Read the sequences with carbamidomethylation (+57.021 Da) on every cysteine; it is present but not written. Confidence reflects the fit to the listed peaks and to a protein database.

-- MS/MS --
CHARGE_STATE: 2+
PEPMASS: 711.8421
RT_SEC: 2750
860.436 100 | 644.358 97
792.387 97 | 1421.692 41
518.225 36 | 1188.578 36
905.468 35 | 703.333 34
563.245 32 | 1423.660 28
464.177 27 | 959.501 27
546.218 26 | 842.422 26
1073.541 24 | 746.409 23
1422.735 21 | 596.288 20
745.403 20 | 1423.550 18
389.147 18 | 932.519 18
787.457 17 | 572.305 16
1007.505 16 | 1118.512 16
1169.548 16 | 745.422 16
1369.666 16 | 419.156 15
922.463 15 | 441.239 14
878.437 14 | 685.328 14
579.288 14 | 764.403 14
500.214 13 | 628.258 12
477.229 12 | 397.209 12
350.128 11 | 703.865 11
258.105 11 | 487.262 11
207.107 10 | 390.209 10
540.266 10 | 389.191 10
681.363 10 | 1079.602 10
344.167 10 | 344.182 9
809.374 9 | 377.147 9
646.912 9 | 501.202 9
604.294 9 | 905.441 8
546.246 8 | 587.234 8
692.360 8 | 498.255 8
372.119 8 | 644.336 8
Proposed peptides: {"SFDNVDTPATDLK": "99%"}
Mods: none | Calculated mass: 1421.6674 Da | Error: +1.6 ppm | Explained intensity: 36% | Bond coverage: 6 of 12 | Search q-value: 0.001 | Neutral mass: 1421.670 Da
Ions assigned:
y_8 860.436
y_6 644.358
y_11 1188.578
prec-NH3^2+ 703.333
b_5 563.245
b_4 464.177
y_9 959.501
b_5-NH3 546.218
y_8-H2O 842.422
y_10 1073.541
y_7 745.403
internal-FDN 377.147
internal-PATDL 498.255

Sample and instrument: Protease: trypsin. The peptides were measured on timsTOF Pro.